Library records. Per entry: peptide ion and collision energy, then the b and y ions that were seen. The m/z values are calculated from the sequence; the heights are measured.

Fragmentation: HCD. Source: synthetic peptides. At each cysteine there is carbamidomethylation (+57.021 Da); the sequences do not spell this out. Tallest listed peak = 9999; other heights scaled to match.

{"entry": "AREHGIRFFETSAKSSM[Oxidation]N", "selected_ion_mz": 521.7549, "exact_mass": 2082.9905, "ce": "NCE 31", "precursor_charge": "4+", "data": [[133.0608, 7270, "y(1)+"], [280.0962, 545, "y(2)+"], [323.1789, 182, "b(8)+++"], [367.1282, 364, "y(3)+"], [372.2017, 727, "b(9)+++"], [410.7305, 545, "b(7)++"], [415.2159, 4362, "b(10)+++"], [448.8984, 3091, "b(11)+++"], [454.1602, 364, "y(4)+"], [477.9091, 364, "b(12)+++"], [484.2647, 545, "b(8)++"], [544.2864, 545, "b(14)+++"], [557.7989, 1637, "b(9)++"], [573.2971, 909, "b(15)+++"], [582.2552, 1455, "y(5)+"], [602.3078, 2363, "b(16)+++"], [622.3202, 9999, "b(10)++"], [651.3196, 1455, "b(17)+++"], [653.2923, 2181, "y(6)+"], [664.3525, 1999, "b(6)+"], [672.8440, 2546, "b(11)++"], [716.3600, 1999, "b(12)++"], [740.3243, 1637, "y(7)+"], [751.8786, 2363, "b(13)++"], [815.9261, 545, "b(14)++"], [841.3720, 364, "y(8)+"]]}

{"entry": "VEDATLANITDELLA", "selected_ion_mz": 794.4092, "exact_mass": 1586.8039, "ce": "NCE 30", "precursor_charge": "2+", "data": [[203.1390, 9999, "y(2)+"], [229.1183, 3701, "b(2)+"], [344.1452, 2600, "b(3)+"], [415.1823, 1800, "b(4)+"], [516.2300, 1400, "b(5)+"], [629.3141, 3701, "b(6)+"], [700.3512, 3200, "b(7)+"], [814.3941, 3000, "b(8)+"], [927.4782, 4199, "b(9)+"], [1143.5529, 1200, "b(11)+"], [1272.5955, 6098, "b(12)+"], [1359.7002, 5297, "y(13)+"], [1385.6794, 900, "b(13)+"]]}

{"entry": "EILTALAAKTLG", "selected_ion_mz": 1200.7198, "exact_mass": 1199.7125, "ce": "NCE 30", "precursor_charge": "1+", "data": [[243.1339, 3332, "b(2)+"], [356.2180, 2134, "b(3)+"], [418.2660, 4799, "y(4)+"], [457.2657, 2800, "b(4)+"], [489.3031, 4399, "y(5)+"], [528.3028, 9999, "b(5)+"], [560.3402, 3733, "y(6)+"], [641.3868, 5864, "b(6)+"], [673.4243, 1333, "y(7)+"], [712.4240, 7865, "b(7)+"], [783.4611, 5068, "b(8)+"], [911.5560, 1466, "b(9)+"], [1012.6037, 9467, "b(10)+"], [1125.6877, 2800, "b(11)+"]]}

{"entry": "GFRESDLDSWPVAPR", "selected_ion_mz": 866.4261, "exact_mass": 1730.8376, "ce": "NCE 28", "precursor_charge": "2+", "data": [[272.1717, 1666, "y(2)+"], [539.3300, 2500, "y(5)+"], [692.2998, 6664, "b(6)+"], [812.4413, 9999, "y(7)+"], [920.4108, 7499, "b(8)+"], [1040.5524, 5000, "y(9)+"], [1193.5222, 833, "b(10)+"]]}

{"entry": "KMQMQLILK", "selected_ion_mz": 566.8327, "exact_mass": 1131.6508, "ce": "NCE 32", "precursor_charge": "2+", "data": [[147.1128, 9999, "y(1)+"], [260.1427, 769, "b(2)+"], [260.1969, 5128, "y(2)+"], [324.1538, 769, "b(5)++"], [373.2809, 1539, "y(3)+"], [380.6959, 769, "b(6)++"], [388.2013, 513, "b(3)+"], [486.3650, 1026, "y(4)+"], [502.7852, 513, "y(8)++"], [614.4236, 1026, "y(5)+"], [647.3004, 1539, "b(5)+"], [745.4641, 4104, "y(6)+"], [760.3844, 4361, "b(6)+"], [986.5526, 1539, "b(8)+"], [1004.5631, 5385, "y(8)+"]]}

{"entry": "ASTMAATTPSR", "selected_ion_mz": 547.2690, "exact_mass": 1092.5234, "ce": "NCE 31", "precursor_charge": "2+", "data": [[159.0764, 500, "b(2)+"], [175.1190, 300, "y(1)+"], [260.1241, 1500, "b(3)+"], [359.2037, 1800, "y(3)+"], [391.1646, 600, "b(4)+"], [417.7105, 200, "y(8)++"], [460.2514, 2199, "y(4)+"], [462.2017, 500, "b(5)+"], [468.2344, 100, "y(9)++"], [533.2388, 200, "b(6)+"], [561.2991, 5297, "y(5)+"], [632.3362, 8700, "y(6)+"], [703.3734, 9999, "y(7)+"], [834.4138, 2700, "y(8)+"], [935.4615, 800, "y(9)+"]]}

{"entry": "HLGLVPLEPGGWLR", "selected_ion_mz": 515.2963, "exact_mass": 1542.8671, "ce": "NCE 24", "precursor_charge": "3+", "data": [[175.1190, 200, "y(1)+"], [251.1503, 300, "b(2)+"], [288.2030, 200, "y(2)+"], [309.1921, 2300, "b(6)++"], [343.1927, 9999, "y(6)++"], [365.7342, 200, "b(7)++"], [421.2558, 600, "b(4)+"], [430.2554, 100, "b(8)++"], [474.2823, 100, "y(3)+"], [512.7823, 600, "y(9)++"], [520.3242, 6201, "b(5)+"], [531.3038, 400, "y(4)+"], [588.3253, 1200, "y(5)+"], [685.3780, 7099, "y(6)+"], [730.4610, 1800, "b(7)+"], [814.4206, 700, "y(7)+"], [859.5036, 2199, "b(8)+"], [927.5047, 100, "y(8)+"]]}

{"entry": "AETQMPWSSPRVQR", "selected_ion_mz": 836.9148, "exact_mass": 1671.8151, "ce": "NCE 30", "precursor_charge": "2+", "data": [[175.1190, 3798, "y(1)+"], [201.0870, 2199, "b(2)+"], [302.1347, 500, "b(3)+"], [303.1775, 500, "y(2)+"], [402.2459, 600, "y(3)+"], [430.1932, 1899, "b(4)+"], [556.8016, 3401, "y(9)++"], [561.2337, 1200, "b(5)+"], [622.3218, 1400, "y(10)++"], [655.3998, 600, "y(5)+"], [686.3511, 500, "y(11)++"], [736.8750, 9999, "y(12)++"], [1112.5959, 3100, "y(9)+"], [1243.6365, 600, "y(10)+"], [1498.7107, 2099, "b(13)+"]]}

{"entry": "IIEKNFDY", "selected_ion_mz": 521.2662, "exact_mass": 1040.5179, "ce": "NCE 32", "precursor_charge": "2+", "data": [[182.0812, 4799, "y(1)+"], [227.1754, 3501, "b(2)+"], [297.1081, 1600, "y(2)+"], [356.2180, 400, "b(3)+"], [444.1765, 300, "y(3)+"], [484.3130, 300, "b(4)+"], [558.2195, 700, "y(4)+"], [598.3559, 700, "b(5)+"], [686.3144, 3401, "y(5)+"], [745.4243, 600, "b(6)+"], [815.3570, 9999, "y(6)+"], [860.4512, 1800, "b(7)+"], [928.4411, 4399, "y(7)+"]]}

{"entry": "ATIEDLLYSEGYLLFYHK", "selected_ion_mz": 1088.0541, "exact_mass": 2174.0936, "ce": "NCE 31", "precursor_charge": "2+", "data": [[147.1128, 800, "y(1)+"], [173.0921, 1500, "b(2)+"], [284.1717, 5497, "y(2)+"], [286.1761, 1200, "b(3)+"], [415.2187, 1600, "b(4)+"], [447.2350, 6298, "y(3)+"], [530.2457, 6498, "b(5)+"], [594.3035, 7099, "y(4)+"], [643.3297, 5600, "b(6)+"], [707.3875, 3798, "y(5)+"], [756.4138, 1899, "b(7)+"], [820.4716, 2400, "y(6)+"], [919.4771, 800, "b(8)+"], [945.4696, 600, "y(15)++"], [983.5349, 1300, "y(7)+"], [1040.5564, 5097, "y(8)+"], [1169.5990, 2700, "y(9)+"], [1256.6310, 9198, "y(10)+"], [1419.6943, 9999, "y(11)+"], [1532.7784, 3701, "y(12)+"], [1645.8624, 700, "y(13)+"], [1760.8894, 600, "y(14)+"], [1889.9320, 200, "y(15)+"]]}